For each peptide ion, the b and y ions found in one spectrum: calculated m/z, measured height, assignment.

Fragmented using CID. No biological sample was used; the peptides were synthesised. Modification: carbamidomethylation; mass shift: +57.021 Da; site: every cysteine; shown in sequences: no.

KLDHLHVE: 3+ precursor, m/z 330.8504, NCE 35
[148.06,44] y1+
[247.13,31] y2+
[317.67,19] y5++
[372.71,31] b6++
[422.25,100] b7++
[431.72,81] y7++
[497.27,12] y4+

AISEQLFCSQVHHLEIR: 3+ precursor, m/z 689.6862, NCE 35
[288.20,4] y2+
[529.26,2] b5+
[530.33,2] y4+
[559.81,5] y9++
[639.82,13] y10++
[642.35,4] b6+
[667.39,2] y5+
[713.36,34] y11++
[769.90,25] y12++
[789.41,1] b7+
[804.45,1] y6+
[825.91,7] b14++
[833.93,19] y13++
[890.43,11] b15++
[898.45,11] y14++
[941.97,100] y15++

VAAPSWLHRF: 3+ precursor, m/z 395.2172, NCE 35
[166.09,2] y1+
[171.11,10] b2+
[242.15,3] b3+
[322.19,1] y2+
[339.20,3] b4+
[379.71,9] y5++
[423.22,1] y6++
[459.25,2] y3+
[471.75,29] y7++
[507.27,100] y8++
[509.78,26] b9++
[542.79,44] y9++

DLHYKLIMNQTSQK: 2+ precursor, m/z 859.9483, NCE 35
[275.17,2] y2+
[362.20,13] y3+
[366.18,56] b3+
[442.26,4] b7++
[463.25,14] y4+
[475.24,1] y8++
[529.24,38] b4+
[591.31,9] y5+
[595.83,1] y10++
[628.83,1] b10++
[657.34,26] b5+
[677.36,9] y11++
[679.35,5] b11++
[705.35,54] y6+
[722.87,3] b12++
[745.89,92] y12++
[770.42,35] b6+
[786.90,20] b13++
[802.43,100] y13++
[836.39,84] y7+
[883.50,49] b7+
[949.48,77] y8+
[1014.54,35] b8+
[1062.56,90] y9+
[1128.59,11] b9+
[1190.66,62] y10+
[1256.65,11] b10+
[1353.72,42] y11+
[1357.69,11] b11+
[1444.73,6] b12+
[1572.78,2] b13+

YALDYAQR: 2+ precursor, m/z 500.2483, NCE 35
[175.12,4] y1+
[235.11,53] b2+
[303.18,14] y2+
[348.19,13] b3+
[374.21,20] y3+
[383.20,19] y6++
[418.72,7] y7++
[463.22,35] b4+
[537.28,75] y4+
[626.28,7] b5+
[652.30,52] y5+
[697.32,4] b6+
[765.39,100] y6+
[825.38,5] b7+
[836.43,8] y7+

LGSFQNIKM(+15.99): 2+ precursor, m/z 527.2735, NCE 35
[166.05,42] y1+
[171.11,9] b2+
[258.14,13] b3+
[261.14,4] y4++
[294.15,100] y2+
[325.17,5] y5++
[398.70,12] y6++
[405.21,5] b4+
[407.23,29] y3+
[442.22,50] y7++
[444.75,12] b8++
[470.73,45] y8++
[521.28,37] y4+
[533.27,5] b5+
[647.31,11] b6+
[649.33,47] y5+
[760.40,46] b7+
[796.40,26] y6+
[883.43,29] y7+
[888.49,66] b8+
[940.46,24] y8+

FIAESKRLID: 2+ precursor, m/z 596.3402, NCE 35
[247.13,2] y2+
[261.16,34] b2+
[332.20,13] b3+
[338.69,1] b6++
[360.21,1] y3+
[366.22,15] y6++
[416.74,3] b7++
[430.75,33] y7++
[461.24,10] b4+
[466.26,100] y8++
[473.28,13] b8++
[516.31,81] y4+
[522.81,28] y9++
[529.82,66] b9++
[548.27,9] b5+
[644.41,14] y5+
[676.37,4] b6+
[731.44,42] y6+
[832.47,9] b7+
[860.48,28] y7+
[931.52,99] y8+
[945.55,6] b8+
[1044.60,2] y9+

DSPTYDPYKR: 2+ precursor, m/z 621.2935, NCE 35
[401.17,2] b4+
[471.74,3] y7++
[520.26,100] y8++
[563.33,70] y4+
[564.23,41] b5+
[678.36,10] y5+
[679.26,7] b6+
[841.42,10] y6+
[942.47,5] y7+
[1039.52,3] y8+

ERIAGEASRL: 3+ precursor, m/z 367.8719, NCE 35
[132.10,14] y1+
[188.12,2] y3++
[223.64,33] y4++
[235.64,2] b4++
[286.15,2] b2+
[288.20,12] y2+
[316.67,14] y6++
[328.67,17] b6++
[352.19,5] y7++
[375.24,61] y3+
[399.24,8] b3+
[407.71,3] b8++
[408.73,3] y8++
[446.27,100] y4+
[470.27,11] b4+
[485.76,32] b9++
[486.78,14] y9++
[527.29,6] b5+
[575.31,5] y5+
[632.34,3] y6+
[656.34,9] b6+

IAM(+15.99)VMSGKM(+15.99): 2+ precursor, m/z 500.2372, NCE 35
[166.05,14] y1+
[185.13,16] b2+
[285.12,3] y5++
[294.15,6] y2+
[332.16,52] b3+
[334.66,2] y6++
[351.17,34] y3+
[408.18,100] y7++
[417.71,6] b8++
[431.23,30] b4+
[438.20,73] y4+
[443.70,23] y8++
[562.27,33] b5+
[569.24,88] y5+
[649.30,15] b6+
[668.31,85] y6+
[706.33,6] b7+
[815.35,48] y7+
[834.42,31] b8+
[886.38,14] y8+

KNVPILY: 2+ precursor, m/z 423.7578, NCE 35
[182.08,42] y1+
[295.17,16] y2+
[333.22,5] b6++
[342.21,13] b3+
[505.30,17] y4+
[552.35,24] b5+
[665.43,100] b6+

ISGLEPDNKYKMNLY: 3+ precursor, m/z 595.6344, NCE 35
[182.08,3] y1+
[201.12,7] b2+
[258.14,2] b3+
[371.23,2] b4+
[500.27,6] b5+
[537.28,12] y8++
[643.32,15] y10++
[707.84,20] y11++
[712.35,3] b7+
[745.87,6] b13++
[764.38,8] y12++
[792.89,100] y13++
[802.41,57] b14++
[831.41,2] y6+
[836.41,67] y14++

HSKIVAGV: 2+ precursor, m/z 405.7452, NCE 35
[118.09,5] y1+
[175.11,11] y2+
[225.10,7] b2+
[246.14,8] y3+
[283.18,3] b5++
[318.70,12] b6++
[345.21,10] y4+
[347.21,100] b7++
[353.19,12] b3+
[458.30,13] y5+
[466.28,20] b4+
[565.35,17] b5+
[586.39,8] y6+
[636.38,11] b6+
[673.42,22] y7+
[693.40,31] b7+

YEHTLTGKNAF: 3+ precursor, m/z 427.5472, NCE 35
[166.09,43] y1+
[215.59,6] b3++
[237.12,6] y2+
[266.11,6] b4++
[268.64,8] y5++
[293.11,14] b2+
[319.17,45] y6++
[322.66,39] b5++
[351.17,18] y3+
[373.18,27] b6++
[375.71,4] y7++
[401.69,4] b7++
[430.17,4] b3+
[465.74,4] b8++
[479.26,6] y4+
[494.76,18] y9++
[522.76,8] b9++
[531.22,20] b4+
[536.28,88] y5+
[558.28,76] b10++
[559.29,37] y10++
[637.33,100] y6+
[644.30,20] b5+
[745.35,4] b6+